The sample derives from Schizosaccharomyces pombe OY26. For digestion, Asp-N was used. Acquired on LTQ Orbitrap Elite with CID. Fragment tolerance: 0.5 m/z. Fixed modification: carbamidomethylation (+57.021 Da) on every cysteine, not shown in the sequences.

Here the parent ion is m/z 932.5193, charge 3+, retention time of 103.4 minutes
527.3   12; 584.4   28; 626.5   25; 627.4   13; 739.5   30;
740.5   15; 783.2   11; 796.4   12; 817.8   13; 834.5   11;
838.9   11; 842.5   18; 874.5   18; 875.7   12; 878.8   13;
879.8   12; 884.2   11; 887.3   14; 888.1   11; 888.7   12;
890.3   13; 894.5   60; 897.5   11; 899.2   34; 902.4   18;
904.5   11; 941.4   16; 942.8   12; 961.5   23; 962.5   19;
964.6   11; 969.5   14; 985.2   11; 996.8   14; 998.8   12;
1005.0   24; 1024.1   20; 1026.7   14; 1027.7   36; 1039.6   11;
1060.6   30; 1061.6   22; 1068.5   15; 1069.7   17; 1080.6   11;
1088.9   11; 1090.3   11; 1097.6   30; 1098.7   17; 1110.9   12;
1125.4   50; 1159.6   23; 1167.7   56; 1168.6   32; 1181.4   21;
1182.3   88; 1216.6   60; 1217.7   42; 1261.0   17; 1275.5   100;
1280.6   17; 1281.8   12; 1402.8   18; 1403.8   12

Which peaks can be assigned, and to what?
527.3,b5
584.4,b11^2
626.5,b6
627.4,b6+i
739.5,b7
740.5,b7+i
796.4,b8
874.5,y7
894.5,y25^3
961.5,y8
1039.6,b10
1060.6,y9
1061.6,y9+i
1125.4,b22^2
1159.6,y10
1167.7,b11
1168.6,b11+i
1216.6,y11
1217.7,y11+i
1280.6,b12
1281.8,b12+i
1402.8,y13
1403.8,y13+i

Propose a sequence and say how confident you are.
  DRALAVLGENQIISVGVVSGRNIWKT (prob. 99%)